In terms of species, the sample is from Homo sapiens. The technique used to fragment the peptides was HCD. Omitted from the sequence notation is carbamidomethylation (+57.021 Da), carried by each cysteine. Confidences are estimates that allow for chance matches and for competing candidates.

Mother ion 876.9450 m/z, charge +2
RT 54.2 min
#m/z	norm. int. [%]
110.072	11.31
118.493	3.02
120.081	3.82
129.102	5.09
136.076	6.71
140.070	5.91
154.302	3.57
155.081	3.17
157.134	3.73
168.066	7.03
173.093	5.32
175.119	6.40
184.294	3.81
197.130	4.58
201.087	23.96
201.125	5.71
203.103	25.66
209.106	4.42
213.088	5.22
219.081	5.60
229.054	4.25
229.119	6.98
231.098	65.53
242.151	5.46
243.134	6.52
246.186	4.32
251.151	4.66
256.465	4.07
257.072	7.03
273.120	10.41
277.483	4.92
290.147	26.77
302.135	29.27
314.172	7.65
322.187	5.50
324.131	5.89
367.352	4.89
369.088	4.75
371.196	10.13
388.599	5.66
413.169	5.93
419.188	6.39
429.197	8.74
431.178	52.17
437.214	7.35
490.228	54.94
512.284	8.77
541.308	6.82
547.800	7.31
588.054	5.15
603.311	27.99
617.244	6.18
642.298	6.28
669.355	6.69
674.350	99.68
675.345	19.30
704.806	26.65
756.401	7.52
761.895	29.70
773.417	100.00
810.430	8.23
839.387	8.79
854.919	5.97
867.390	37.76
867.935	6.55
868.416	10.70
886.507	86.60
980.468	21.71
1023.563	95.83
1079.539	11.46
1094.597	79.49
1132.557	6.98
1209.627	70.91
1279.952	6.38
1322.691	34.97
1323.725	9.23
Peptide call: TEAEIDAHLVALAERD - 0.99
Elemental formula: C74H121N21O28 | Calculated mass: 1751.8690 Da | Cleavages seen: 14 of 15 | Source protein: Proteasome subunit alpha type-6 (PSMA6, P60900) | Residues: 231-246 | Taxon: Homo sapiens | Precursor neutral mass: 1751.875 Da | Residues whose order the peaks leave open: T1-E2
Interpreted peaks:
immonium H: 110.072
internal EA-CO: 173.093
internal EA: 201.087
internal ID-CO: 201.125
a2: 203.103
internal AH: 209.106
b2-H2O: 213.088
internal ID: 229.119
b2: 231.098
internal EI: 243.134
internal HL: 251.151
y2-NH3: 273.120
y2: 290.147
b3: 302.135
internal AEI: 314.172
internal AHL: 322.187
internal DAH: 324.131
b4-H2O: 413.169
y3: 419.188
internal AEID: 429.197
b4: 431.178
internal IDAH: 437.214
y4: 490.228
y9^2: 512.284
y10^2: 547.800
y5: 603.311
y6: 674.350
y7-NH3: 756.401
y14^2: 761.895
y7: 773.417
b15^2: 810.430
a8: 839.387
b8: 867.390
parent-H2O^2: 867.935
parent-NH3^2: 868.416
y8: 886.507
b9: 980.468
y9: 1023.563
b10: 1079.539
y10: 1094.597
b11-H2O: 1132.557
y11: 1209.627
y12: 1322.691